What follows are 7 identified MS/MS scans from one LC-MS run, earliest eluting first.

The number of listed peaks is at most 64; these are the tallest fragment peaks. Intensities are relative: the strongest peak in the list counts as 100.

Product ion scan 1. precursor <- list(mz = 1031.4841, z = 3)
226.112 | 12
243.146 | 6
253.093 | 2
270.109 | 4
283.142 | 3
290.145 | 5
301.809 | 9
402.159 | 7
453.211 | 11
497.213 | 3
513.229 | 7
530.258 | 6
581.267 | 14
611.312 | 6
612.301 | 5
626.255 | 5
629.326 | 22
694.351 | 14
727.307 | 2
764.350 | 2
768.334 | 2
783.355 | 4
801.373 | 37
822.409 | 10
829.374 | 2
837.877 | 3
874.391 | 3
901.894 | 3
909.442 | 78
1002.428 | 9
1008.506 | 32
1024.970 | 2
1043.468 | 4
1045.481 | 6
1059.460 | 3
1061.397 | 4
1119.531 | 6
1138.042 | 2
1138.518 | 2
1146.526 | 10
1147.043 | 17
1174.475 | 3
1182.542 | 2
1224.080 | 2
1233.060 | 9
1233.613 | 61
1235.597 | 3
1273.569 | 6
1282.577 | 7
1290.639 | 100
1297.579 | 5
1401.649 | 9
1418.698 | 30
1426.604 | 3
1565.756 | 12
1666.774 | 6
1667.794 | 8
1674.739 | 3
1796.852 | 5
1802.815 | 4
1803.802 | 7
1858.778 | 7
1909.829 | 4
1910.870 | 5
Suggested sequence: ASENKVGDPFHDETFQGPQVSQLQYDR
Probability correct: 99%
Precursor mass error: +1.1 ppm
Fragment annotation:
226.112 | 12 ?
243.146 | 6 int NK
253.093 | 2 int HD
270.109 | 4 b3-H2O
283.142 | 3 int QGP
290.145 | 5 y2
301.809 | 9 ?
402.159 | 7 b4
453.211 | 11 y3
497.213 | 3 int DPFH
513.229 | 7 b5-NH3
530.258 | 6 b5
581.267 | 14 y4
611.312 | 6 b6-H2O
612.301 | 5 b6-NH3
626.255 | 5 int PFHDE
629.326 | 22 b6
694.351 | 14 y5
727.307 | 2 int PFHDET
764.350 | 2 b14(2+)
768.334 | 2 ?
783.355 | 4 b8-H2O
801.373 | 37 b8
822.409 | 10 y6
829.374 | 2 b15-NH3(2+)
837.877 | 3 b15(2+)
874.391 | 3 ?
901.894 | 3 b16(2+)
909.442 | 78 y7
1002.428 | 9 ?
1008.506 | 32 y8
1024.970 | 2 ?
1043.468 | 4 ?
1045.481 | 6 b10
1059.460 | 3 ?
1061.397 | 4 ?
1119.531 | 6 y9-NH3
1138.042 | 2 y19-NH3(2+)
1138.518 | 2 ?
1146.526 | 10 y19(2+)
1147.043 | 17 ?
1174.475 | 3 ?
1182.542 | 2 b11
1224.080 | 2 ?
1233.060 | 9 ?
1233.613 | 61 y10
1235.597 | 3 ?
1273.569 | 6 y22-NH3(2+)
1282.577 | 7 ?
1290.639 | 100 y11
1297.579 | 5 b12
1401.649 | 9 y12-NH3
1418.698 | 30 y12
1426.604 | 3 b13
1565.756 | 12 y13
1666.774 | 6 ?
1667.794 | 8 ?
1674.739 | 3 b15
1796.852 | 5 ?
1802.815 | 4 b16
1803.802 | 7 ?
1858.778 | 7 ?
1909.829 | 4 ?
1910.870 | 5 y16

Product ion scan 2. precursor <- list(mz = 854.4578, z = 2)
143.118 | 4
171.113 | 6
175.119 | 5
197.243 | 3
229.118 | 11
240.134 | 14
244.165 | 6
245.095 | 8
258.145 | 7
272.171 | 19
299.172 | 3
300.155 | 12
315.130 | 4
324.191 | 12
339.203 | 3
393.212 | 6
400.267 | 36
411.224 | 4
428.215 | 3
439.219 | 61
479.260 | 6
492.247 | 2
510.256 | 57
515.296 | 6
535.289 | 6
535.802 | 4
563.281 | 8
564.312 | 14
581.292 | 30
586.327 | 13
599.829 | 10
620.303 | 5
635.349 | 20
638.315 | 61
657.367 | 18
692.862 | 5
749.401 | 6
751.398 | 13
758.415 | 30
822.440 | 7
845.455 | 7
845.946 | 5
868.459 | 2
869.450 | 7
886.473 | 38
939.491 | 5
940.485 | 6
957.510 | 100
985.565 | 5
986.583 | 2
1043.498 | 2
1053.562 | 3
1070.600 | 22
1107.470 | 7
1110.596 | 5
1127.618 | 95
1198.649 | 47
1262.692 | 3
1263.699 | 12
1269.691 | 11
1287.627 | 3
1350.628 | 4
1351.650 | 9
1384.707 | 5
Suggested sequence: (-17.03)-QVLDAAGLAQTAADKPR
Probability correct: 99%
Precursor mass error: +3.5 ppm
Fragment annotation:
143.118 | 4 int GL-CO
171.113 | 6 int GL
175.119 | 5 y1
197.243 | 3 ?
229.118 | 11 int LD
240.134 | 14 ?
244.165 | 6 ?
245.095 | 8 ?
258.145 | 7 ?
272.171 | 19 y2
299.172 | 3 ?
300.155 | 12 int LDA
315.130 | 4 int DAAG
324.191 | 12 b3
339.203 | 3 ?
393.212 | 6 ?
400.267 | 36 y3
411.224 | 4 a4
428.215 | 3 ?
439.219 | 61 b4
479.260 | 6 y9(2+)
492.247 | 2 b5-H2O
510.256 | 57 b5
515.296 | 6 y4
535.289 | 6 ?
535.802 | 4 y10(2+)
563.281 | 8 b6-H2O
564.312 | 14 y11(2+)
581.292 | 30 b6
586.327 | 13 y5
599.829 | 10 y12(2+)
620.303 | 5 b7-H2O
635.349 | 20 y13(2+)
638.315 | 61 b7
657.367 | 18 y6
692.862 | 5 y14(2+)
749.401 | 6 y15(2+)
751.398 | 13 b8
758.415 | 30 y7
822.440 | 7 b9
845.455 | 7 parent-H2O(2+)
845.946 | 5 parent-NH3(2+)
868.459 | 2 y8-H2O
869.450 | 7 y8-NH3
886.473 | 38 y8
939.491 | 5 y9-H2O
940.485 | 6 y9-NH3
957.510 | 100 y9
985.565 | 5 ?
986.583 | 2 ?
1043.498 | 2 ?
1053.562 | 3 y10-NH3
1070.600 | 22 y10
1107.470 | 7 ?
1110.596 | 5 y11-NH3
1127.618 | 95 y11
1198.649 | 47 y12
1262.692 | 3 ?
1263.699 | 12 ?
1269.691 | 11 y13
1287.627 | 3 ?
1350.628 | 4 ?
1351.650 | 9 ?
1384.707 | 5 y14

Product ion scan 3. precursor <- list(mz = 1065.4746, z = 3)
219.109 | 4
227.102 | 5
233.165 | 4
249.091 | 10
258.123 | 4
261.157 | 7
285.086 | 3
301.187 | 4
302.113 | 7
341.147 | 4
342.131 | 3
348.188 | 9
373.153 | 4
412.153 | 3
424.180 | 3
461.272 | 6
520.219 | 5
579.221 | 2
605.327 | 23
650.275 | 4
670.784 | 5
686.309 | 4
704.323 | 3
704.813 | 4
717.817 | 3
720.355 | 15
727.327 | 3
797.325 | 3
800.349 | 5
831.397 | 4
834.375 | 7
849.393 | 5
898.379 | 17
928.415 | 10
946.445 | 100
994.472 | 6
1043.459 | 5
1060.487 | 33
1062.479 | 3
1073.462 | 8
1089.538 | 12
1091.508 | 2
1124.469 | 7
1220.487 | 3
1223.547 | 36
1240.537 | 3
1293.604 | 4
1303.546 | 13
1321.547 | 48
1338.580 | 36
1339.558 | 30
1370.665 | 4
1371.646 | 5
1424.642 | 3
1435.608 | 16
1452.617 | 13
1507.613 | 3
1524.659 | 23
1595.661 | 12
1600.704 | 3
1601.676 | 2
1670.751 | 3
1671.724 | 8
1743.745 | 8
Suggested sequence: TM(+15.99)YFTHTPENTIFAWDYNPEDGSLSNK
Probability correct: 99%
Precursor mass error: +1.4 ppm
Fragment annotation:
219.109 | 4 ?
227.102 | 5 int PE
233.165 | 4 ?
249.091 | 10 b2
258.123 | 4 int AW
261.157 | 7 y2
285.086 | 3 ?
301.187 | 4 ?
302.113 | 7 int WD
341.147 | 4 int PEN
342.131 | 3 int PED
348.188 | 9 y3
373.153 | 4 int AWD
412.153 | 3 b3
424.180 | 3 ?
461.272 | 6 y4
520.219 | 5 int FAWD
579.221 | 2 int WDYN
605.327 | 23 y6
650.275 | 4 ?
670.784 | 5 ?
686.309 | 4 ?
704.323 | 3 ?
704.813 | 4 ?
717.817 | 3 b12-H2O(2+)
720.355 | 15 y7
727.327 | 3 ?
797.325 | 3 b6
800.349 | 5 b13(2+)
831.397 | 4 ?
834.375 | 7 b7-CH4SO
849.393 | 5 y8
898.379 | 17 b7
928.415 | 10 y16(2+)
946.445 | 100 y9
994.472 | 6 ?
1043.459 | 5 y10-NH3
1060.487 | 33 y10
1062.479 | 3 ?
1073.462 | 8 ?
1089.538 | 12 ?
1091.508 | 2 ?
1124.469 | 7 b9
1220.487 | 3 b10-H2O
1223.547 | 36 y11
1240.537 | 3 ?
1293.604 | 4 ?
1303.546 | 13 ?
1321.547 | 48 b11-H2O
1338.580 | 36 y12
1339.558 | 30 b11
1370.665 | 4 ?
1371.646 | 5 ?
1424.642 | 3 ?
1435.608 | 16 b12-NH3
1452.617 | 13 ?
1507.613 | 3 y13-NH3
1524.659 | 23 y13
1595.661 | 12 ?
1600.704 | 3 ?
1601.676 | 2 ?
1670.751 | 3 b14
1671.724 | 8 ?
1743.745 | 8 ?

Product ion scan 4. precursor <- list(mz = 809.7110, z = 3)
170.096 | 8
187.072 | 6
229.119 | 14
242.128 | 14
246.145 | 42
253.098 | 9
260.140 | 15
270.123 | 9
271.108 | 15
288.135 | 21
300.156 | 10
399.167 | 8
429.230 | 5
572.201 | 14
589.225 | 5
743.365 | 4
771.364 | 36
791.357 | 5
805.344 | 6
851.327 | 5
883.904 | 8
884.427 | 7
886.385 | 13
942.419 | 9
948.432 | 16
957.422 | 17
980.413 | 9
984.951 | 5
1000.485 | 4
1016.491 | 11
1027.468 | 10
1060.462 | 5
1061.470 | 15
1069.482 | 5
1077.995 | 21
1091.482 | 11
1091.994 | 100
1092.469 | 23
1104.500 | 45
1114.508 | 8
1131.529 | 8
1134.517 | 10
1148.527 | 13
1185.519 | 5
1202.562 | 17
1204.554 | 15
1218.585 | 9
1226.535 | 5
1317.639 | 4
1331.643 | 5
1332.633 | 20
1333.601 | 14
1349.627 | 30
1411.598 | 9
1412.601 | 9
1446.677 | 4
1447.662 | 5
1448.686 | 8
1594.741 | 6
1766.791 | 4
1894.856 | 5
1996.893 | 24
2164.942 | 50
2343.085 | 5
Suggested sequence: WTEGDFDKVFADGREELGEIN
Probability correct: 90%
Precursor mass error: +3.5 ppm
Fragment annotation:
170.096 | 8 ?
187.072 | 6 ?
229.119 | 14 y2-NH3
242.128 | 14 ?
246.145 | 42 y2
253.098 | 9 ?
260.140 | 15 a2
270.123 | 9 b2-H2O
271.108 | 15 ?
288.135 | 21 b2
300.156 | 10 int ELG
399.167 | 8 b3-H2O
429.230 | 5 ?
572.201 | 14 ?
589.225 | 5 b5
743.365 | 4 ?
771.364 | 36 ?
791.357 | 5 ?
805.344 | 6 ?
851.327 | 5 b7
883.904 | 8 ?
884.427 | 7 ?
886.385 | 13 ?
942.419 | 9 ?
948.432 | 16 ?
957.422 | 17 ?
980.413 | 9 ?
984.951 | 5 ?
1000.485 | 4 ?
1016.491 | 11 y9
1027.468 | 10 ?
1060.462 | 5 b9-H2O
1061.470 | 15 b9-NH3
1069.482 | 5 ?
1077.995 | 21 ?
1091.482 | 11 b19(2+)
1091.994 | 100 ?
1092.469 | 23 ?
1104.500 | 45 ?
1114.508 | 8 y10-NH3
1131.529 | 8 y10
1134.517 | 10 ?
1148.527 | 13 ?
1185.519 | 5 y11-NH3
1202.562 | 17 y11
1204.554 | 15 ?
1218.585 | 9 ?
1226.535 | 5 ?
1317.639 | 4 ?
1331.643 | 5 y12-H2O
1332.633 | 20 y12-NH3
1333.601 | 14 ?
1349.627 | 30 y12
1411.598 | 9 b12
1412.601 | 9 b12 13C
1446.677 | 4 ?
1447.662 | 5 ?
1448.686 | 8 y13
1594.741 | 6 ?
1766.791 | 4 ?
1894.856 | 5 ?
1996.893 | 24 ?
2164.942 | 50 b19-NH3
2343.085 | 5 ?

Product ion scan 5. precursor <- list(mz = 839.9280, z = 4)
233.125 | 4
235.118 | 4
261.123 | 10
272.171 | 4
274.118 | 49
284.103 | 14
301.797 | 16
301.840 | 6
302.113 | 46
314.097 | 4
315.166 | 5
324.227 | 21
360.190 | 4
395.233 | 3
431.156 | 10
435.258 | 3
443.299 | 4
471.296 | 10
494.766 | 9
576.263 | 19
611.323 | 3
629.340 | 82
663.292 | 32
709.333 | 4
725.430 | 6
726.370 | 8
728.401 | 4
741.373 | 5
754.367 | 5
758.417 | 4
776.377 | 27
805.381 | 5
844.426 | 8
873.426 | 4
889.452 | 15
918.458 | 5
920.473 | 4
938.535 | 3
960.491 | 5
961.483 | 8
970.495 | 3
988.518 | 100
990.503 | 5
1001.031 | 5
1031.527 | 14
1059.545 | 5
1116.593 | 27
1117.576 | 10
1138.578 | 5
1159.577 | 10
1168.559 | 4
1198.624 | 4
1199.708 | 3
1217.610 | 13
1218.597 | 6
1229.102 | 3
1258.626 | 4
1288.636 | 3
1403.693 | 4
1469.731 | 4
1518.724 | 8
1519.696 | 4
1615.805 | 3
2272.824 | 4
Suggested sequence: DWEPILFPSKENGILVDDATGAPYVPHFTK
Probability correct: 90%
Precursor mass error: +1.9 ppm
Fragment annotation:
233.125 | 4 ?
235.118 | 4 int PH
261.123 | 10 int PY
272.171 | 4 ?
274.118 | 49 a2
284.103 | 14 b2-H2O
301.797 | 16 ?
301.840 | 6 ?
302.113 | 46 b2
314.097 | 4 ?
315.166 | 5 ?
324.227 | 21 int PIL
360.190 | 4 int PYV
395.233 | 3 y3
431.156 | 10 b3
435.258 | 3 ?
443.299 | 4 ?
471.296 | 10 int PILF
494.766 | 9 y8(2+)
576.263 | 19 ?
611.323 | 3 y5-H2O
629.340 | 82 y5
663.292 | 32 ?
709.333 | 4 ?
725.430 | 6 ?
726.370 | 8 ?
728.401 | 4 y6
741.373 | 5 int PYVPHF
754.367 | 5 b6
758.417 | 4 ?
776.377 | 27 ?
805.381 | 5 ?
844.426 | 8 ?
873.426 | 4 ?
889.452 | 15 ?
918.458 | 5 ?
920.473 | 4 ?
938.535 | 3 ?
960.491 | 5 ?
961.483 | 8 ?
970.495 | 3 ?
988.518 | 100 y8
990.503 | 5 ?
1001.031 | 5 ?
1031.527 | 14 ?
1059.545 | 5 y9
1116.593 | 27 y10
1117.576 | 10 ?
1138.578 | 5 ?
1159.577 | 10 ?
1168.559 | 4 ?
1198.624 | 4 ?
1199.708 | 3 ?
1217.610 | 13 y11
1218.597 | 6 ?
1229.102 | 3 ?
1258.626 | 4 ?
1288.636 | 3 ?
1403.693 | 4 y13
1469.731 | 4 ?
1518.724 | 8 y14
1519.696 | 4 ?
1615.805 | 3 ?
2272.824 | 4 ?

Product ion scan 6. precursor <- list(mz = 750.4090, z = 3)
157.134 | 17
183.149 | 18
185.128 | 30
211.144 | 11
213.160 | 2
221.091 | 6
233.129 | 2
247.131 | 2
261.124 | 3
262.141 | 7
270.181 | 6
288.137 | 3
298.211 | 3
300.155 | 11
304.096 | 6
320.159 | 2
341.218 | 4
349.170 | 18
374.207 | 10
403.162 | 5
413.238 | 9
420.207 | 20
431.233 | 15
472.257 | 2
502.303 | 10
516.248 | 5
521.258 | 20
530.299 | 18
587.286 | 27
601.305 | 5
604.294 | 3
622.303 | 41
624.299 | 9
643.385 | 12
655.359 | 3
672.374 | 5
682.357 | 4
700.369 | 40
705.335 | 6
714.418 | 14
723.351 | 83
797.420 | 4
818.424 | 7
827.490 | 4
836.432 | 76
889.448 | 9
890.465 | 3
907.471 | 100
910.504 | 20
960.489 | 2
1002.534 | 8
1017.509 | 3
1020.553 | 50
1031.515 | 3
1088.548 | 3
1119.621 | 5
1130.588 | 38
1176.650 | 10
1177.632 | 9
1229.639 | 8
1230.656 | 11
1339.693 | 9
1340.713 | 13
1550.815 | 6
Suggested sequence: LALDMGVPIYGVLALTTTASDK
Probability correct: 99%
Precursor mass error: +1.2 ppm
Fragment annotation:
157.134 | 17 a2
183.149 | 18 int PI-CO
185.128 | 30 b2
211.144 | 11 int PI
213.160 | 2 int VL
221.091 | 6 int YG
233.129 | 2 ?
247.131 | 2 ?
261.124 | 3 ?
262.141 | 7 y2
270.181 | 6 int GVL
288.137 | 3 int MGV
298.211 | 3 b3
300.155 | 11 int ALD
304.096 | 6 int DMG
320.159 | 2 int YGV
341.218 | 4 int GVLA
349.170 | 18 y3
374.207 | 10 int PIY
403.162 | 5 int DMGV
413.238 | 9 b4
420.207 | 20 y4
431.233 | 15 ?
472.257 | 2 ?
502.303 | 10 ?
516.248 | 5 ?
521.258 | 20 y5
530.299 | 18 int PIYGV
587.286 | 27 ?
601.305 | 5 b6
604.294 | 3 y6-H2O
622.303 | 41 y6
624.299 | 9 ?
643.385 | 12 ?
655.359 | 3 ?
672.374 | 5 a7
682.357 | 4 b7-H2O
700.369 | 40 b7
705.335 | 6 y7-H2O
714.418 | 14 ?
723.351 | 83 y7
797.420 | 4 b8
818.424 | 7 y8-H2O
827.490 | 4 ?
836.432 | 76 y8
889.448 | 9 ?
890.465 | 3 ?
907.471 | 100 y9
910.504 | 20 b9
960.489 | 2 ?
1002.534 | 8 ?
1017.509 | 3 ?
1020.553 | 50 y10
1031.515 | 3 ?
1088.548 | 3 ?
1119.621 | 5 y11
1130.588 | 38 b11
1176.650 | 10 y12
1177.632 | 9 ?
1229.639 | 8 ?
1230.656 | 11 ?
1339.693 | 9 ?
1340.713 | 13 ?
1550.815 | 6 ?

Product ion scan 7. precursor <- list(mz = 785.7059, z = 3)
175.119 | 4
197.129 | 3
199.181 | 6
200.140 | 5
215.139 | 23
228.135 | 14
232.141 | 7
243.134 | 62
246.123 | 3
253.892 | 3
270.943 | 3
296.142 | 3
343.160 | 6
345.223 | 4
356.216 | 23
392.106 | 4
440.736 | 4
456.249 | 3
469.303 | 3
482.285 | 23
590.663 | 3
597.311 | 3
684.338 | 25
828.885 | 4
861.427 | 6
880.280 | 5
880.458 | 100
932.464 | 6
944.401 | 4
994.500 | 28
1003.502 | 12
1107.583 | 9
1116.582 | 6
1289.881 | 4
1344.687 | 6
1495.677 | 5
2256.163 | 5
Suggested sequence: IELLC(+57.02)AC(+57.02)GGNC(+57.02)LNPVSDHIGR
Probability correct: 99%
Precursor mass error: +1.2 ppm
Fragment annotation:
175.119 | 4 y1
197.129 | 3 int PV
199.181 | 6 ?
200.140 | 5 int LN-CO
215.139 | 23 a2
228.135 | 14 int LN
232.141 | 7 y2
243.134 | 62 b2
246.123 | 3 ?
253.892 | 3 ?
270.943 | 3 ?
296.142 | 3 ?
343.160 | 6 ?
345.223 | 4 y3
356.216 | 23 b3
392.106 | 4 int C(+57.02)AC(+57.02)
440.736 | 4 y8(2+)
456.249 | 3 ?
469.303 | 3 b4
482.285 | 23 y4
590.663 | 3 ?
597.311 | 3 y5
684.338 | 25 y6
828.885 | 4 ?
861.427 | 6 ?
880.280 | 5 ?
880.458 | 100 y8
932.464 | 6 ?
944.401 | 4 ?
994.500 | 28 y9
1003.502 | 12 ?
1107.583 | 9 y10
1116.582 | 6 ?
1289.881 | 4 ?
1344.687 | 6 ?
1495.677 | 5 ?
2256.163 | 5 ?

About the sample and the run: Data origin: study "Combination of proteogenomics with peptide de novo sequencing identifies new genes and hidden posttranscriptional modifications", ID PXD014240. Sample source (organism): Sordaria macrospora. Experimental condition: strain: R19027 (wild type); genotype: wild type; genome: PRJNA391581; material: mycelium; time: 7 days; medium: BMM liquid medium; method: trypsin digestion, pH 8. Protease for the digest: trypsin.